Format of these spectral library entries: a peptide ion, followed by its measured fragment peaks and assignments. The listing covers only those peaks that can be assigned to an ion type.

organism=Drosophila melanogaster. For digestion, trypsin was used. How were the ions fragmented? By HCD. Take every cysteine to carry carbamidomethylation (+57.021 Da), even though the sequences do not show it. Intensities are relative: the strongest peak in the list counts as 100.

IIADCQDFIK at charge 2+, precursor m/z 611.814
120.081 : 35 immonium F,
129.103 : 52 y1-H2O+,
130.087 : 16 y1-NH3+,
133.044 : 13 immonium C(cam),
147.113 : 38 y1+,
199.181 : 100 a2+,
227.176 : 30 b2+,
810.382 : 11 y6+,
925.414 : 20 y7+,
996.451 : 77 y8+,
1109.536 : 11 y9+
Certainty: high

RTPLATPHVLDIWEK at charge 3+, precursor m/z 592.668
102.056 : 34 immonium E,
110.072 : 67 immonium H,
129.103 : 100 y1-H2O+,
130.087 : 59 y1-NH3+,
147.114 : 86 y1+,
159.092 : 52 immonium W,
258.146 : 28 y2-H2O+,
276.157 : 18 y2+,
437.750 : 37 b8++,
487.287 : 21 b9++,
539.332 : 31 b5+,
601.341 : 22 b11++,
601.841 : 23 b11++ M+1,
622.371 : 47 b6-H2O+,
640.381 : 80 b6+,
803.432 : 52 y6+,
902.499 : 39 y7+
Certainty: high